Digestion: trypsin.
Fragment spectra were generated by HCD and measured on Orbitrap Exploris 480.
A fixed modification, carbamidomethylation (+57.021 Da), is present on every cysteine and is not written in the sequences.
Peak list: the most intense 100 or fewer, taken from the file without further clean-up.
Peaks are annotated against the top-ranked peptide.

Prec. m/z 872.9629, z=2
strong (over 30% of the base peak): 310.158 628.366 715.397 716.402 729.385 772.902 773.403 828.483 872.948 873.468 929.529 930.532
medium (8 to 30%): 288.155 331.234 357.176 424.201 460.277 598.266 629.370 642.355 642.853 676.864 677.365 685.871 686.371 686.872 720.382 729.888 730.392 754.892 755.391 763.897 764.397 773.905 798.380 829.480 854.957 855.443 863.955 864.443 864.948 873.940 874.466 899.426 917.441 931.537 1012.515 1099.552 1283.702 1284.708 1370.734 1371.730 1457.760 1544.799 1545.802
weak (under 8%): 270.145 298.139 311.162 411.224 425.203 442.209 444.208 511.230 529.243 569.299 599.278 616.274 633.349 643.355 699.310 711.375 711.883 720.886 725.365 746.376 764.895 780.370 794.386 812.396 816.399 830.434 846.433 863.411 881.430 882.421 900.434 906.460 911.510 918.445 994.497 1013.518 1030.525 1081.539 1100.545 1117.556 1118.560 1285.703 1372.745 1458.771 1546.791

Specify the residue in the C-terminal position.
The residue is lysine (K).

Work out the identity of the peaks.
331.23,y3 +LAK
460.28,y4 +E
628.37,y6 +PA
715.40,y7 +S
828.48,y8 +L
929.53,y9 +T
1283.70,y10 +K[Biotin]
642.36,y10^2
1370.73,y11 +S
685.87,y11^2
1457.76,y12 +S
729.39,y12^2
1544.80,y13 +S
772.90,y13^2
288.16,b3 +SIS
816.40,b6 +SSK[Biotin]
917.44,b7 +T
1030.53,b8 +L
1117.56,b9 +S
633.35,y10-H2O^2
676.86,y11-H2O^2
720.38,y12-H2O^2
763.90,y13-H2O^2
270.15,b3-H2O
357.18,b4-H2O
444.21,b5-H2O
798.38,b6-H2O
899.43,b7-H2O
1012.52,b8-H2O
1099.55,b9-H2O
755.39,b13-H2O^2
863.96,prec-H2O^2
864.44,prec-NH3^2
298.14,int PAE
411.22,int PAEL
424.20,int SK[Biotin]-H2O
442.21,int SK[Biotin]
511.23,int SSK[Biotin]-H2O
529.24,int SSK[Biotin]
616.27,int SSSK[Biotin]
425.20,int SK[Biotin]-H2O 13C
629.37,y6 13C
642.85,y10^2 13C
643.36,y10^2 13C2
677.37,y11-H2O^2 13C
686.37,y11^2 13C
686.87,y11^2 13C2
716.40,y7 13C
720.89,y12-H2O^2 13C
729.89,y12^2 13C
730.39,y12^2 13C2
764.40,y13-H2O^2 13C
764.90,y13-H2O^2 13C2
773.40,y13^2 13C
773.91,y13^2 13C2
829.48,y8 13C
864.95,prec-NH3^2 13C
900.43,b7-H2O 13C
918.45,b7 13C
930.53,y9 13C
931.54,y9 13C2
1013.52,b8-H2O 13C
1118.56,b9 13C
1284.71,y10 13C
1285.70,y10 13C2
1371.73,y11 13C
1372.75,y11 13C2
1458.77,y12 13C
1545.80,y13 13C

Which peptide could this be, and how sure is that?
{"SISSSK[Biotin]TLSPAELAK": "90%"}

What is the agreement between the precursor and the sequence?
m/z (calc) = 872.9611; error = +2.0 ppm.

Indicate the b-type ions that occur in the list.
b3, b6, b7, b8 and b9.

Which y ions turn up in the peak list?
y3, y4, y6, y7, y8, y9, y10, y11, y12 and y13.